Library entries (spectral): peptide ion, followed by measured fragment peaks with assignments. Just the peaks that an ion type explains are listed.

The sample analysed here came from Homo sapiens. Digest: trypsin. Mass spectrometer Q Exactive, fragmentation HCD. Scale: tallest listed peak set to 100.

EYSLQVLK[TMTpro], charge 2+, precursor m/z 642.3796
101.07 20 [immonium Q], 102.06 8 [a1], 136.08 31 [immonium Y], 173.13 30 [SL-CO internal], 183.11 11 [SL-H2O internal],
200.14 10 [QV-CO internal], 201.12 22 [SL internal], 228.13 8 [QV internal], 242.15 16 [LQ internal], 265.12 51 [a2],
275.10 32 [b2-H2O], 293.11 21 [b2], 305.21 16 [whole tag], 329.18 12 [SLQ internal], 362.13 43 [b3-H2O],
380.14 14 [b3], 451.32 100 [y1], 475.22 7 [b4-H2O], 564.40 89 [y2], 663.47 37 [y3],
774.50 12 [y4-NH3], 791.53 10 [y4]
Estimated confidence: 99%

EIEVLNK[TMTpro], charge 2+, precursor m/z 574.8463
102.06 46 [a1], 185.16 6 [VL-CO internal], 201.12 26 [EV-CO internal], 211.11 5 [EV-H2O internal], 213.16 3 [VL internal],
215.14 100 [a2], 225.12 42 [b2-H2O], 228.13 3 [LN internal], 229.12 18 [EV internal], 243.13 44 [b2],
305.21 24 [whole tag], 342.20 3 [IEV internal], 354.17 28 [b3-H2O], 372.18 30 [b3], 451.32 46 [y1],
548.34 12 [y2-NH3], 565.36 64 [y2], 661.42 4 [y3-NH3], 678.45 38 [y3], 777.52 8 [y4]
Estimated confidence: 99%

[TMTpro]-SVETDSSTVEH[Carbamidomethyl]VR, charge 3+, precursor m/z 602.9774
102.06 59 [immonium E], 110.07 24 [immonium H], 175.12 92 [y1], 217.08 22 [TD internal], 274.19 32 [y2],
305.21 29 [whole tag], 324.13 21 [EH[Carbamidomethyl] internal], 392.25 88 [b1], 423.20 21 [VEH[Carbamidomethyl] internal], 463.32 22 [a2],
468.27 51 [y3], 473.30 18 [b2-H2O], 491.31 100 [b2], 597.31 56 [y4], 620.36 98 [b3],
696.38 45 [y5], 721.41 18 [b4], 797.43 37 [y6], 836.43 35 [b5], 884.46 35 [y7],
971.49 30 [y8]
Estimated confidence: 90%